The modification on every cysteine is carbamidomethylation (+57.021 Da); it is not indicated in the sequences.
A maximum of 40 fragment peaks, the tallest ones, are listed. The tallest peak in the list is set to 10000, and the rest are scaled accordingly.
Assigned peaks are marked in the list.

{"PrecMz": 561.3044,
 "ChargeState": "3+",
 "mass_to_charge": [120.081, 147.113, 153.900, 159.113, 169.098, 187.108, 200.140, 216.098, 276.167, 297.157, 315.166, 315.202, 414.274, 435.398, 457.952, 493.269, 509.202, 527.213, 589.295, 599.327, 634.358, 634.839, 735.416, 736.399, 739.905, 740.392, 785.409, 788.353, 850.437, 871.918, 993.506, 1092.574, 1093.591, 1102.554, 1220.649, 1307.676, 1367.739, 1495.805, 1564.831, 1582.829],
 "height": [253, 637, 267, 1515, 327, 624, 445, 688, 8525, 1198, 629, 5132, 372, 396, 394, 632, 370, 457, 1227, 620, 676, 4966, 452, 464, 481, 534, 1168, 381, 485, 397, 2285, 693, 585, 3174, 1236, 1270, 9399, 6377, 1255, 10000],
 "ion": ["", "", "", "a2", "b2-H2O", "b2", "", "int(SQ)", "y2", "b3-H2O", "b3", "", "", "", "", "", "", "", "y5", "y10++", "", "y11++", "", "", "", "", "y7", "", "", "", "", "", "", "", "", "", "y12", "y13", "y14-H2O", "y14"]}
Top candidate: VSQVAQQRPVPTDTR
Est. probability: 99%
PTMs: none; Chemical formula: C70H120N24O24; Error: +0.4 ppm; Explained intensity: 68%; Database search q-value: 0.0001; Protein: Protein CASC3 (LOC113494111, A0A7E5VIH8); Residues: 324-338; Species: Trichoplusia ni; Observed mass: 1680.891 Da; Residues whose order the peaks leave open: Q6-R8, P9-V10, P11-D13, T14-R15

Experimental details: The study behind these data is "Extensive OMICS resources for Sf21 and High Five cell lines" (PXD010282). The study covers Spodoptera frugiperda and Trichoplusia ni. Sample conditions: strain: High Five; material: cells; extract: tryptic peptides, high pH reversed-phase prefractionated; method: MaxQuant Andromeda peak list, HCD FTMS. Cleaved with trypsin. Multiply charged fragments may be listed at their singly charged m/z, since the data were charge-deconvoluted.